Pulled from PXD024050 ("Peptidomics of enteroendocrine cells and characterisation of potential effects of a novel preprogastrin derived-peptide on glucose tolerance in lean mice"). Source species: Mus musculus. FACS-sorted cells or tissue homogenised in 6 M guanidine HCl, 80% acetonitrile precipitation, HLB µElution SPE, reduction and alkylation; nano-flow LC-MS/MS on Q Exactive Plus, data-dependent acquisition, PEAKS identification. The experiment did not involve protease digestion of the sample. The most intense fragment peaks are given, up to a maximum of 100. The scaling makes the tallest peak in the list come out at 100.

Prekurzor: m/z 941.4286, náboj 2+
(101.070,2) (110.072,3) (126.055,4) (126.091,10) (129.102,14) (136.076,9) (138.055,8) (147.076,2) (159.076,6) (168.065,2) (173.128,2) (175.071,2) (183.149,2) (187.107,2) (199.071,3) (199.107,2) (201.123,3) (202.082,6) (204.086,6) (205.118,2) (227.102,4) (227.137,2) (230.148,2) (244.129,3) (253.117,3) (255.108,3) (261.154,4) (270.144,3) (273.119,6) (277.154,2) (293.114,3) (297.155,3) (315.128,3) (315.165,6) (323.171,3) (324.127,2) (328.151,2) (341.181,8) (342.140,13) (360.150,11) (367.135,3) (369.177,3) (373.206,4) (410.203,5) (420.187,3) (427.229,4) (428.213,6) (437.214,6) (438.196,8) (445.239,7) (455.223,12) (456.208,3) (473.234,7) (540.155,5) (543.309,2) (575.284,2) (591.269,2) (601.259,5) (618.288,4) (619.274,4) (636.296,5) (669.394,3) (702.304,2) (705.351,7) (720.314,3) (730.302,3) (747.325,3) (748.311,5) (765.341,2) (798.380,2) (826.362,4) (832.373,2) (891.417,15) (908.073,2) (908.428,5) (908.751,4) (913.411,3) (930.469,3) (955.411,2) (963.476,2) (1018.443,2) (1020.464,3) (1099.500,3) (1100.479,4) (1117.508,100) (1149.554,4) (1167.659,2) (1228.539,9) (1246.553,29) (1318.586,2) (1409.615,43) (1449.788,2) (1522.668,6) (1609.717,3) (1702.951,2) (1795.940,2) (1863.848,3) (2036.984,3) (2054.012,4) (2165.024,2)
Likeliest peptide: SANSLYEPEGERQESSV, probability 99%
Mods: none
Precursor error: +2.0 ppm
Matched intensity: 62%
Cleavages seen: 10 of 16
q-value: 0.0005
Protein: Arf-GAP with coiled-coil, ANK repeat and PH domain-containing protein 2 (Acap2, Q6ZQK5)
Residues: 573-589
Measured neutral mass: 1880.843 Da
Assignments: {"y2": 205.118, "y6": 705.351, "y8": 891.417, "y9": 1020.464, "y10": 1117.508, "y11": 1246.553, "y12": 1409.615, "y14": 1609.717, "b2": 159.076, "b3": 273.119, "b4": 360.150, "b5": 473.234, "b6": 636.296, "b7": 765.341, "y2-H2O": 187.107, "y10-H2O": 1099.500, "y10-NH3": 1100.479, "y11-H2O": 1228.539, "b3-H2O": 255.108, "b4-H2O": 342.140, "b5-H2O": 455.223, "b5-NH3": 456.208, "b6-H2O": 618.288, "b6-NH3": 619.274, "b7-H2O": 747.325, "b7-NH3": 748.311, "a5": 445.239, "internal SS-CO": 147.076, "internal SL-CO": 173.128, "internal SS": 175.071, "internal EP-CO": 199.107, "internal SL": 201.123, "internal NS": 202.082, "internal EP": 227.102, "internal LY": 277.154, "internal YE": 293.114, "internal NSL-H2O": 297.155, "internal NSL": 315.165, "Q immonium": 101.070, "Y immonium": 136.076}